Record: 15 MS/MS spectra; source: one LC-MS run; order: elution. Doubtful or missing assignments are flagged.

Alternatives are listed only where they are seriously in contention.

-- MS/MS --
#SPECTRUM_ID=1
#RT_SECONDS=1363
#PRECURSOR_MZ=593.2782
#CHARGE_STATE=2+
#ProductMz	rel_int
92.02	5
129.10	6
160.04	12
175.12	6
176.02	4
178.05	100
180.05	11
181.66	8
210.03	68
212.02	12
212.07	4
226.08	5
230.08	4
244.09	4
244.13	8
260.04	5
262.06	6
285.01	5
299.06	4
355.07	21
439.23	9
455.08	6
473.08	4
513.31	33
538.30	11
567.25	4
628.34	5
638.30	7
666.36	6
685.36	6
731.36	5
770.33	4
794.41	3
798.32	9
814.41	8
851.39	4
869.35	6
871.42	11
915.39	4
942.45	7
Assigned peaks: y1 175.12; b2-H2O 226.08; b2 244.09; y5 513.31; y6 628.34; y7 814.41; y8 871.42; y9 942.45
Top hit: ENAGE(+57.02)DPGLAR [0.40]; or ENAGED(+57.02)PGLAR [0.35]

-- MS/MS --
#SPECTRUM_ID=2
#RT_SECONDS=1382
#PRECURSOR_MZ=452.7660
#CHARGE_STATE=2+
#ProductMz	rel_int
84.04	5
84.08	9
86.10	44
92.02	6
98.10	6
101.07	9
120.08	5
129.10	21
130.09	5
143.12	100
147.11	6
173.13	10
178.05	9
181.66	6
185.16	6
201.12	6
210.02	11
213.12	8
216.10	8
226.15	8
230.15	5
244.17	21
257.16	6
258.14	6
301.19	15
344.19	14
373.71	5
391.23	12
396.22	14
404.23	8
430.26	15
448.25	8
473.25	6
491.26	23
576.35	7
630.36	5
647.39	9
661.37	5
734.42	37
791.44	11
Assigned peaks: imm Q-NH3 84.04; imm K-NH3 84.08; imm L/I 86.10; imm Q 101.07; imm F 120.08; y1-H2O 129.10; y1-NH3 130.09; a1 143.12; y1 147.11; SQ internal 216.10; y2-H2O 226.15; a2 230.15; y2 244.17; QK internal 257.16; b2 258.14; SQK internal 344.19; y3 391.23; QKF internal 404.23; SQKF internal 491.26; y5-NH3 630.36; y5 647.39; b5 661.37; y6 734.42
Top hit: (+57.02)-LSQKFPK [0.35]; or LSQK(+57.02)FPK [0.10]

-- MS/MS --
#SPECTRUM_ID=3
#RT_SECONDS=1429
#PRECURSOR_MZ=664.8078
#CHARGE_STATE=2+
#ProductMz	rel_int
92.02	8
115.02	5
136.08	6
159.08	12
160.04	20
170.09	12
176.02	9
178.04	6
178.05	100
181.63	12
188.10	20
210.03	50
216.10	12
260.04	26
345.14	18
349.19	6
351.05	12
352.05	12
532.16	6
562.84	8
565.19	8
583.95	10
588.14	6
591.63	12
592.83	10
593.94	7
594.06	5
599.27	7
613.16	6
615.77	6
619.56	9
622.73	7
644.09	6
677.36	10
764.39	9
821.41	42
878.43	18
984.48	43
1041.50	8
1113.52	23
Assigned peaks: imm Y 136.08; a2 188.10; b2 216.10; b3 345.14; y3 349.19; y6 677.36; y7 764.39; y8 821.41; y9 984.48; y10 1113.52
Top hit: (+57.02)-SAEYGSSLQSSR [0.65]

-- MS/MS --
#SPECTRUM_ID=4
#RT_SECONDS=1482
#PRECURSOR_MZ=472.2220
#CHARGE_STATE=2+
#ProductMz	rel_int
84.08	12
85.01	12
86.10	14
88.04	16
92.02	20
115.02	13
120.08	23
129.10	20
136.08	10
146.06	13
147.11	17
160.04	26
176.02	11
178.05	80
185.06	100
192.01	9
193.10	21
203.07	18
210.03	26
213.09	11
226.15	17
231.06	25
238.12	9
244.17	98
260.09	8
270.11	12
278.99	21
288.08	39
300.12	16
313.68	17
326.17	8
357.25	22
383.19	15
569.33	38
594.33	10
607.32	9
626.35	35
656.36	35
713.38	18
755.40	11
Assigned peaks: imm K-NH3 84.08; imm L/I 86.10; imm D 88.04; y1-H2O 129.10; y1 147.11; y2-H2O 226.15; y2 244.17; a2 260.09; b2 288.08; DSP internal 300.12; PDL internal 326.17; y3 357.25; y5 569.33; y6 656.36
Top hit: (+57.02)-DDSPDLPK [0.30]; or DDSPD(+57.02)LPK [0.20]; or DD(+57.02)SPDLPK [0.15]; or D(+57.02)DSPDLPK [0.10]

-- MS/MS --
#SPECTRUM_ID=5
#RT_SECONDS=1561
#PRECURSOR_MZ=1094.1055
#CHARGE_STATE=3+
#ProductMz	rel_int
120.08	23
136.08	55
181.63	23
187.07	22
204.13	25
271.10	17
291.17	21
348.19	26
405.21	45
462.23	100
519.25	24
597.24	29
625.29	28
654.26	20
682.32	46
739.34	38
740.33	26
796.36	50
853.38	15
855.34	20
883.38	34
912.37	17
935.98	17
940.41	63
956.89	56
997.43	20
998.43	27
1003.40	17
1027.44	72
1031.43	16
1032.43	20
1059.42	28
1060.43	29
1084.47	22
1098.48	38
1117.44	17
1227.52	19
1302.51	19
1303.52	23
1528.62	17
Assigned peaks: imm F 120.08; imm Y 136.08; GE internal 187.07; y2 204.13; y3 291.17; y4 348.19; y5 405.21; y6 462.23; b7 597.24; y7 625.29; b8 654.26; y8 682.32; y9 739.34; y10 796.36; b11 855.34; y11 883.38; y12 940.41; y13 1027.44; a13 1031.43; a13+i 1032.43; b13 1059.42; b13+i 1060.43; y14 1098.48; y15 1227.52; b16 1302.51; b16+i 1303.52
Top hit: GGSGGSH(+57.02)GGGSGFGGESGGSYGGGEEASGSGGGYGGGSGK [0.50]; or (+57.02)-GGSGGSHGGGSGFGGESGGSYGGGEEASGSGGGYGGGSGK [0.10]

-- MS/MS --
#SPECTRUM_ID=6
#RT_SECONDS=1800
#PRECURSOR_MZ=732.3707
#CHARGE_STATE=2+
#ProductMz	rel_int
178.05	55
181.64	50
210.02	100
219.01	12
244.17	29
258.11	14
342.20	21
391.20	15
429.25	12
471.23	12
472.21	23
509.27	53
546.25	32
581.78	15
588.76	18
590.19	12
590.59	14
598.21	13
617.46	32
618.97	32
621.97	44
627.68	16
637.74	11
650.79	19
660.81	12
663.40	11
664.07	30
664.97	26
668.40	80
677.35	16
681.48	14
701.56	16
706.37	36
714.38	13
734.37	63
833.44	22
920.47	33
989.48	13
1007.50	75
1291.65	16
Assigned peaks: y7 677.35; y8 734.37; y9 833.44; y10 920.47; y11-H2O 989.48; y11 1007.50; y15 1291.65
Top hit: ATGGGLSSVGGGS(+27.99)STIK [0.15]; or ATGGGLSSVGGGSS(+27.99)TIK [0.15]; or ATGGGLSSVGGGSST(+27.99)IK [0.10]

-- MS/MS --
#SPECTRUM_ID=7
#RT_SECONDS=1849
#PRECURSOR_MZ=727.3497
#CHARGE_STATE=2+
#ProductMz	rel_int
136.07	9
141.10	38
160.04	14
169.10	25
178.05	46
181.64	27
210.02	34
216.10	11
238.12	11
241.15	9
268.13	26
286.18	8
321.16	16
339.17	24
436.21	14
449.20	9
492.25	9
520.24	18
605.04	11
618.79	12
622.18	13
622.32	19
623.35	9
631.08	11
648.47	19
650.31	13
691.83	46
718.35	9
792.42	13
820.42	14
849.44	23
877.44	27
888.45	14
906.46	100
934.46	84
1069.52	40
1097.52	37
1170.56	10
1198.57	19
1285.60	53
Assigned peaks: imm Y 136.07; a2 141.10; b2 169.10; b3-H2O 238.12; b4-H2O 339.17; y4 436.21; PSTY internal 449.20; a5 492.25; b5 520.24; y6 650.31; y14²⁺ 691.83; prec-H2O²⁺ 718.35; y8 820.42; y9 877.44; y10 934.46; y11 1097.52; y12 1198.57; y13 1285.60
Top hit: APSTYGGGLS(+27.99)VSSSR [0.70]

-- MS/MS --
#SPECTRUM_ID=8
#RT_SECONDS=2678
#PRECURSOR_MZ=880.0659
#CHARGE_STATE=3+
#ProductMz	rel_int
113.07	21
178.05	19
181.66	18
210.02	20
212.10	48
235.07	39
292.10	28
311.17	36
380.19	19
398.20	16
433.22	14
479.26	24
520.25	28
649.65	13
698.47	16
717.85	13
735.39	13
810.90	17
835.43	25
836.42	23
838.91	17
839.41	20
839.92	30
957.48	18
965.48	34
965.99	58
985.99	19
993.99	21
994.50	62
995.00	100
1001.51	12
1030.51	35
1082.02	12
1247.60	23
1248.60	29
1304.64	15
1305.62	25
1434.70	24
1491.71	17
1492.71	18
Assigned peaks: b2 235.07; b3 292.10; y5 433.22; y6 520.25; y9 835.43; y17²⁺ 838.91; y17²⁺+i 839.41; y17²⁺+2i 839.92; y20²⁺ 993.99; y13 1304.64
Top hit: M(+15.99)SGEC(+57.02)APNVSVSVSTSH(+57.02)TTISGGGSR [0.15]; or M(+15.99)SGE(+57.02)C(+57.02)APNVSVSVSTSHTTISGGGSR [0.15]

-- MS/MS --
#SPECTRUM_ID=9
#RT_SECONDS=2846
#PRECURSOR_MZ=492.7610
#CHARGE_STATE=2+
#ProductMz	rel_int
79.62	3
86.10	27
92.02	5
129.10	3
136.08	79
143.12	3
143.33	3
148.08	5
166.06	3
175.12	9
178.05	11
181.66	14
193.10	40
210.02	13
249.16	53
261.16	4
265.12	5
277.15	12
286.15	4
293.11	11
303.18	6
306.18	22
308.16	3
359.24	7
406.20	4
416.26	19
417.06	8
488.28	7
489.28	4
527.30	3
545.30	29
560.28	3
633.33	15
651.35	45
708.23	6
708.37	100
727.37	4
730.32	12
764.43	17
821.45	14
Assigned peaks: no ion series assigned
Top hit: not identified

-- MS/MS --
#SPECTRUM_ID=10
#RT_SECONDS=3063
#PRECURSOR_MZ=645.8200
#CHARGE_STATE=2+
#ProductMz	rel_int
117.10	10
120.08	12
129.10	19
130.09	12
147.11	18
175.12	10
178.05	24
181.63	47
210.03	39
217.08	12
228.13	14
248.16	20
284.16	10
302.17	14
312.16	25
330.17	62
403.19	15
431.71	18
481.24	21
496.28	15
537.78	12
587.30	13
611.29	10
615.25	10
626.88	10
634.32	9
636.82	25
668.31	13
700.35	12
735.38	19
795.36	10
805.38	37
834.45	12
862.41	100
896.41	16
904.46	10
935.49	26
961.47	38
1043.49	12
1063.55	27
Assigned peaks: no ion series assigned
Top hit: unknown

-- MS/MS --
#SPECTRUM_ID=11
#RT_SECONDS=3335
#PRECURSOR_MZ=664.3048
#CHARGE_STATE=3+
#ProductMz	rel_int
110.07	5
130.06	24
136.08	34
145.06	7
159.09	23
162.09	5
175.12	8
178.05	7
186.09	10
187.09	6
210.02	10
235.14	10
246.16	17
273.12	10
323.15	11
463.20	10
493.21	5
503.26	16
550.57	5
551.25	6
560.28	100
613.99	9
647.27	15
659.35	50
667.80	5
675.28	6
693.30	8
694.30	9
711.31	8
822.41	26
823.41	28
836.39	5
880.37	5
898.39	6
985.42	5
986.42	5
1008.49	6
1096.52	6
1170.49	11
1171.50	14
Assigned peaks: imm H 110.07; imm Y 136.08; SG internal 145.06; imm W 159.09; y1 175.12; b2 186.09; y2 246.16; SGQ internal 273.12; b3 323.15; b5-H2O 463.20; y5 503.26; y6 560.28; y7 659.35; b7-H2O 693.30; b7 711.31; y8 822.41
Top hit: NAHSATT(+27.99)WSGQYVGGAEAR [0.40]; or NAHSAT(+27.99)TWSGQYVGGAEAR [0.40]; or NAHS(+27.99)ATTWSGQYVGGAEAR [0.10]
Source protein: Streptavidin (P22629); Location: 109-127; Taxon: Streptomyces avidinii

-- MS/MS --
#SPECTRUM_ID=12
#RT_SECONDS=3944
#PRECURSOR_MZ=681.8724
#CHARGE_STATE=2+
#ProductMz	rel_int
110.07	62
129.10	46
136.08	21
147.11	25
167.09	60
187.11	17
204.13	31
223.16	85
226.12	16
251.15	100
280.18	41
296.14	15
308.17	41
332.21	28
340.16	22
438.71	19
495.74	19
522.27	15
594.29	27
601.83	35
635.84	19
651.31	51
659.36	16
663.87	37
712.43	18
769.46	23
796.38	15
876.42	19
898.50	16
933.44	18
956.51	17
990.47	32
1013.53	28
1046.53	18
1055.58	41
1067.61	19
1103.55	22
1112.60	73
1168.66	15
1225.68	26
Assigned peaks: imm H 110.07; y1-H2O 129.10; y1 147.11; a2 223.16; PQ internal 226.12; b2 251.15; b3-H2O 332.21; PQN internal 340.16; b7²⁺ 438.71; b8²⁺ 495.74; b4 522.27; b5 651.31; y6 712.43; b7 876.42; b8 990.47; y8 1013.53; b9 1103.55; y9 1112.60; y10 1225.68
Top hit: HLVD(+57.02)EPQNLIK [0.45]; or HLVDE(+57.02)PQNLIK [0.20]; or H(+57.02)LVDEPQNLIK [0.05]

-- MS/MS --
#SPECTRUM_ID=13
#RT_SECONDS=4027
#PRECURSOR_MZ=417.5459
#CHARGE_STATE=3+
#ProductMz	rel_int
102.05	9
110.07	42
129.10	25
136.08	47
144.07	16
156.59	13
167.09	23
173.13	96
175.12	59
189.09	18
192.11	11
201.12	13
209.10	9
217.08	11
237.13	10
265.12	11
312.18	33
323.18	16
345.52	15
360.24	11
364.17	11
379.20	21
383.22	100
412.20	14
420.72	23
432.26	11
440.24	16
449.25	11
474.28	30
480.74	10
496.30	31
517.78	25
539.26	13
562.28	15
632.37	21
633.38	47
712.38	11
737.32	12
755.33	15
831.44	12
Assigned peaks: imm E 102.05; imm H 110.07; y2²⁺ 156.59; y1 175.12; a2 189.09; y3²⁺ 192.11; AH internal 209.10; b2 217.08; y2 312.18; HK(+57.02) internal 323.18; y8³⁺ 345.52; y9³⁺ 379.20; y3 383.22; y7-H2O²⁺ 440.24; y7²⁺ 449.25; y4 496.30; y8²⁺ 517.78; b4 539.26; y6 712.38; b6-H2O 737.32; b6 755.33
Top hit: DTHK(+57.02)SEIAHR [0.55]; or DTH(+57.02)KSEIAHR [0.15]

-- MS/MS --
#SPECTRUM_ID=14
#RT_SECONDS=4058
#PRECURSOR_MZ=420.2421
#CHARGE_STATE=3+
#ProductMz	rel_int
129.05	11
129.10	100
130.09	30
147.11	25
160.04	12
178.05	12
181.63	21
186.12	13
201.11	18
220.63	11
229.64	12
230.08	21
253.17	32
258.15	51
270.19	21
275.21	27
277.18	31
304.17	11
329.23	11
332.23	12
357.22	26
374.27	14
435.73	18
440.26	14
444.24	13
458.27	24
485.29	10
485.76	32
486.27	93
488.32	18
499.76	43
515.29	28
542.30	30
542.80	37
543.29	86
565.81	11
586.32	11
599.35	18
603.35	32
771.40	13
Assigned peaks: y1-H2O 129.10; y1-NH3 130.09; y1 147.11; DN internal 230.08; b2-NH3 253.17; b2 270.19; y2 275.21; a3 329.23; b3 357.22; y3 374.27; y8-H2O²⁺ 486.27; y4 488.32; a4 515.29; b4 543.29; y5-NH3 586.32; y5 603.35; b6 771.40
Top hit: LRSE(+57.02)IDNVKK [0.70]

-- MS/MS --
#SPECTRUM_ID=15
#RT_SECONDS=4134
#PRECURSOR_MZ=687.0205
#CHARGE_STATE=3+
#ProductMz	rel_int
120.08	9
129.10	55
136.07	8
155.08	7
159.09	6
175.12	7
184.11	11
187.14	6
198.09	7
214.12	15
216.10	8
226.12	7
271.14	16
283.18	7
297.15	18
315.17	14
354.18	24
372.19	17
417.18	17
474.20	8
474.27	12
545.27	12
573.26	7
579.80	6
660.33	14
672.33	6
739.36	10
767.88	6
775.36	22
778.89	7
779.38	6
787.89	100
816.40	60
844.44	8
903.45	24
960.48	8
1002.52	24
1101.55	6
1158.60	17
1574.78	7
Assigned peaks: imm F 120.08; a1 129.10; PG internal 155.08; y1 175.12; NT-H2O internal 198.09; NT internal 216.10; b2 271.14; KDA internal 315.17; b3-H2O 354.18; b3 372.19; PGFD internal 417.18; PGFDG internal 474.20; y4 474.27; PGFDGV internal 573.26; y11²⁺ 579.80; y6 660.33; y14²⁺ 739.36; y7 775.36; y15-H2O²⁺ 778.89; y15-NH3²⁺ 779.38; y15²⁺ 787.89; y16²⁺ 844.44; y8 903.45; y9 1002.52; y11 1158.60; y15 1574.78
Top hit: (+57.02)-VNTIPGFDGVVKDADEAVR [0.65]; or VNTIPGFD(+57.02)GVVKDADEAVR [0.05]

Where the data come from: Source species: Mus musculus. The sample: material: keratinocytes; genotype: Cre-inducible TurboID-MAP3K1 transgenic. The sample was digested using trypsin. Acquisition details: instrument Orbitrap Eclipse, fragmentation HCD.